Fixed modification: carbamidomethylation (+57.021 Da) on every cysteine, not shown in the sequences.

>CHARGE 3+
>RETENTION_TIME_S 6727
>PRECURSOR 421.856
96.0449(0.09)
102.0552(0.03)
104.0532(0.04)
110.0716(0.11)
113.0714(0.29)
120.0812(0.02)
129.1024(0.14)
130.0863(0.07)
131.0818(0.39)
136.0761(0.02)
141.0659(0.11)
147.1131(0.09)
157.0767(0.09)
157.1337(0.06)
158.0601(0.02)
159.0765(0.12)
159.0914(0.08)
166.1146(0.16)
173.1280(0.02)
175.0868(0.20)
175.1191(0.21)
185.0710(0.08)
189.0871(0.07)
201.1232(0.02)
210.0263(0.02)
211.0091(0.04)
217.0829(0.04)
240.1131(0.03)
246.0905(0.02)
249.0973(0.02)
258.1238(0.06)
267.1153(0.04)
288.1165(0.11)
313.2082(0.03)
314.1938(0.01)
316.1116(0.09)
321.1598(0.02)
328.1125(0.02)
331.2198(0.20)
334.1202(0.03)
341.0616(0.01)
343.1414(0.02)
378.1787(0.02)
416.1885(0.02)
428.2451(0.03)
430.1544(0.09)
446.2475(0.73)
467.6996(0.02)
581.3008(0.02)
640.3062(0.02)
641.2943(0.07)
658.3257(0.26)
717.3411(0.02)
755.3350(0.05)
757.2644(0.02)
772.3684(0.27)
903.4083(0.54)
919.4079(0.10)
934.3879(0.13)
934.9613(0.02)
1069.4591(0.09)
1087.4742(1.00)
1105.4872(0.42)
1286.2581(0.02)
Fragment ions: 175.12 [y1 +R]; 331.22 [y2 +R]; 166.11 [y2^2]; 446.25 [y3 +D]; 658.33 [y5 +PD]; 772.37 [y6 +N]; 919.41 [y7 +M[Oxidation]]; 1105.49 [y8 +W]; 159.08 [b2 +GT]; 313.21 [y2-H2O]; 314.19 [y2-NH3]; 641.29 [y5-NH3]; 755.34 [y6-NH3]; 378.18 [y6-NH3^2]; 1087.47 [y8-H2O]; 141.07 [b2-H2O]; 131.08 [a2]; 328.11 [int PDD]; 334.12 [int WM[Oxidation]]; 104.05 [Imm-M]; 159.09 [Imm-W]
Peptide candidates:
1. GTWM[Oxidation]NPDDRR (75%)
2. GTW[Oxidation]MNPDDRR (25%)

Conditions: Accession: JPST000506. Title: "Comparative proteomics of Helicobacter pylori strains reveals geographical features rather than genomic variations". The sample: organism: Helicobacter pylori. Proteins were proteolysed with trypsin.